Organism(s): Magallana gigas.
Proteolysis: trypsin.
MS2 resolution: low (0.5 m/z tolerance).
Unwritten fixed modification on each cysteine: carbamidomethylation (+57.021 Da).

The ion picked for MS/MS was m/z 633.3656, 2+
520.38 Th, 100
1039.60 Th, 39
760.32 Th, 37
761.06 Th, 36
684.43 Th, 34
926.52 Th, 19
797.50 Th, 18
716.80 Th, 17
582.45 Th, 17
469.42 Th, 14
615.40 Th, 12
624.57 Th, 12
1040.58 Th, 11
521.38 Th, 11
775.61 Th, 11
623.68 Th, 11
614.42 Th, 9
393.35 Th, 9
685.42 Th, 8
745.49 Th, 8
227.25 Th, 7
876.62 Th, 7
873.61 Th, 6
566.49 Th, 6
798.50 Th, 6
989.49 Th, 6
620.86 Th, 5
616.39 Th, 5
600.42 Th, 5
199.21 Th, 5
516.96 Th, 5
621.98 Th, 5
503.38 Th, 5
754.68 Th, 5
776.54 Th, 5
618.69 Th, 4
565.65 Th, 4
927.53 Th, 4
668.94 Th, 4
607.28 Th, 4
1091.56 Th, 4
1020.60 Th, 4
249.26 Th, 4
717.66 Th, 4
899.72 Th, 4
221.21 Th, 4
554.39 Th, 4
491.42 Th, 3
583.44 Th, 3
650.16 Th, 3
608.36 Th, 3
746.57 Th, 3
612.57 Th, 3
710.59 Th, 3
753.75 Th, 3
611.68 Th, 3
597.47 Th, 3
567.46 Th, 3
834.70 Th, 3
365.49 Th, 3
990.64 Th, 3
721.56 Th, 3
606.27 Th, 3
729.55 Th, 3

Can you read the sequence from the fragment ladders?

Converting the precursor at m/z 633.3656 (2+) to neutral mass gives 1264.717 Da.

Reading the y ions from the C-terminus, with water plus a proton (19.018) as the start:
y ion 393.35: +374.33 = a gap, not read here
y ion 521.38: +128.03 = K/Q
y ion 684.43: +163.05 = Y
y ion 797.50: +113.07 = L/I
y ion 926.52: +129.02 = E
y ion 1039.60: +113.08 = L/I
MH+ minus the last y ion: 226.12 = a gap that may be E + P, or L/I + L/I (this step gives no order)

For the b series, read from the N-terminus and start from a proton (1.007):
b2 227.25: +226.24 = a gap that may be E + P, or L/I + L/I (this step gives no order)
b4 469.42: +242.17 = a gap that may be E + L/I, or K/Q + N (this step gives no order)
b5 582.45: +113.03 = L/I
b6 745.49: +163.04 = Y
b7 873.61: +128.12 = K/Q
b8 1020.60: +146.99 = F
End of the b ladder to MH+ - H2O: 227.11 = a gap that may be A + R, or K/Q + V, or L/I + N (this step gives no order)

Combined: <gap 226.24>LELY(K/Q)F<gap 227.11>. These steps give only the mass of each gap. Leu and Ile weigh the same, so both are written L.

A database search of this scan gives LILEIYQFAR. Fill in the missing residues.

Gap 226.24 -> LI (226.168)
Gap 227.11 -> AR (227.138)
Calculated mass 1264.718 Da; observed 1264.717 Da.

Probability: 0.99
Peaks accounted for: y3 393.35 | y4 521.38 | y5 684.43 | y6 797.50 | y7 926.52 | y8 1039.60 | y8^2+ 520.38 | b2 227.25 | b4 469.42 | b5 582.45 | b6 745.49 | b7 873.61 | b8 1020.60 | y4-H2O 503.38 | a2 199.21 | precursor-H2O^2+ 624.57 | b5 isotope 583.44 | y5 isotope 685.42 | b6 isotope 746.57 | y6 isotope 798.50 | y7 isotope 927.53 | y8 isotope 1040.58